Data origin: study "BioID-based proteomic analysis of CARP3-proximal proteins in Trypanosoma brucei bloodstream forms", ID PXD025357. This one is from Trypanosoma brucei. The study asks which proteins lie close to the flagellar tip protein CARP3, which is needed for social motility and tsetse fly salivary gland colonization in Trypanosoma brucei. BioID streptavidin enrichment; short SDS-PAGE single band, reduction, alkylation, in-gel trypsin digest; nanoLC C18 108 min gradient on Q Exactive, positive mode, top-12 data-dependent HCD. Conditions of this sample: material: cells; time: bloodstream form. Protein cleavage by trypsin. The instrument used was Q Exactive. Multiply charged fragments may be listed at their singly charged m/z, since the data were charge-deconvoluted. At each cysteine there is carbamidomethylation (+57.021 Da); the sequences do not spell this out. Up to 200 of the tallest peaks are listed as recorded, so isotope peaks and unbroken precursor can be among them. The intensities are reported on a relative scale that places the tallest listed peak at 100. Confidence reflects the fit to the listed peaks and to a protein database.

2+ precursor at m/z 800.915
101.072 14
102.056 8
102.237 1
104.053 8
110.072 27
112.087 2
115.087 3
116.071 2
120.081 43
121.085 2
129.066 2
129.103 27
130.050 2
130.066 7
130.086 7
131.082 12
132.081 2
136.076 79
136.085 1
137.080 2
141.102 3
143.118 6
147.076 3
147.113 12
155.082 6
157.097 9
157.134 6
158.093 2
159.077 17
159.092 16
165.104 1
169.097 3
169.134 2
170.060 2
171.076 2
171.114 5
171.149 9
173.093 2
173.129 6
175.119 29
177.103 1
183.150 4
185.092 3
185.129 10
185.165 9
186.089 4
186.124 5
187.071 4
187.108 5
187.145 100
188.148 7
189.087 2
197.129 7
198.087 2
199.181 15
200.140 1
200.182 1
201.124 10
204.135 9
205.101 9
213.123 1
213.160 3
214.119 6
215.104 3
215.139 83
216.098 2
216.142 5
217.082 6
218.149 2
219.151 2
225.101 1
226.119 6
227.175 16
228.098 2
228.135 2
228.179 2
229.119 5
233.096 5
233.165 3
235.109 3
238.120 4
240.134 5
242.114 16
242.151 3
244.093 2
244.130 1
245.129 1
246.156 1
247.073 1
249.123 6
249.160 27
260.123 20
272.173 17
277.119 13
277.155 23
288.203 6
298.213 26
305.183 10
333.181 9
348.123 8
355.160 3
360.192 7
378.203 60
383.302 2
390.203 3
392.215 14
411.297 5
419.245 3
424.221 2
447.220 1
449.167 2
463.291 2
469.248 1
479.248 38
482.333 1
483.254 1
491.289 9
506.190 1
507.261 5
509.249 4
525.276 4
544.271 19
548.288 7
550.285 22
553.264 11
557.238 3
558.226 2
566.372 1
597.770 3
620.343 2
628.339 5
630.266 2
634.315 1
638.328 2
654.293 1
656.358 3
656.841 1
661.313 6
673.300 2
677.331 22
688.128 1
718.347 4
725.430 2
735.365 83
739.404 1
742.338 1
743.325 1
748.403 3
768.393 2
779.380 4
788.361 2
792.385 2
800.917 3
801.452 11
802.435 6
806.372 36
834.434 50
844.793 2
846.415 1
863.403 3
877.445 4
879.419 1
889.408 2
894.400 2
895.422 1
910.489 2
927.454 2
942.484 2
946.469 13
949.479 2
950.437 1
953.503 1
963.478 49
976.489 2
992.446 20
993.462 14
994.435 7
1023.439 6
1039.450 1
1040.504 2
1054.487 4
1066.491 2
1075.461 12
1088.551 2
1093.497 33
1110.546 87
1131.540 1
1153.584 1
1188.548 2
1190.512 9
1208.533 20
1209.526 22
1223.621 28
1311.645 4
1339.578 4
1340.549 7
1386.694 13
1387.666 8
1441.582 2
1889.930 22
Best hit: TIYLFEVGQASSTGK
Posterior probability: 99%
Modified residues: none; Backbone bonds with an ion: 12 of 14; Protein match: Uncharacterized protein (Tb04.26G5.240, Q585K2); Location: 36-50; Observed mass: 1599.815 Da
Peak annotations: 101.072 (imm Q), 102.056 (imm E), 120.081 (imm F), 121.085 (imm F iso1), 129.103 (y1-H2O), 130.086 (y1-NH3), 131.082 (int(AS-CO)), 136.076 (imm Y), 137.080 (imm Y iso1), 147.113 (y1), 157.097 (int(VG)), 158.093 (int(GQ-CO)), 159.077 (int(AS)), 171.076 (int(ST-H2O)), 186.089 (int(GQ)), 186.124 (y2-H2O), 187.108 (y2-NH3), 187.145 (a2), 188.148 (a2 iso1), 189.087 (int(ST)), 197.129 (b2-H2O), 201.124 (int(EV-CO)), 204.135 (y2), 215.139 (b2), 216.142 (b2 iso1), 229.119 (int(EV)), 249.123 (int(FE-CO)), 249.160 (int(IY-CO)), 277.119 (int(FE)), 277.155 (int(IY)), 305.183 (y3), 360.192 (b3-H2O), 378.203 (b3), 390.203 (int(LFE)), 392.215 (y4), 463.291 (a4), 479.248 (y5), 491.289 (b4), 550.285 (y6), 553.264 (int(YLFE)), 620.343 (b5-H2O), 661.313 (y7-NH3), 735.365 (y8), 800.917 (prec++), 834.434 (y9), 963.478 (y10), 1110.546 (y11), 1223.621 (y12), 1386.694 (y13)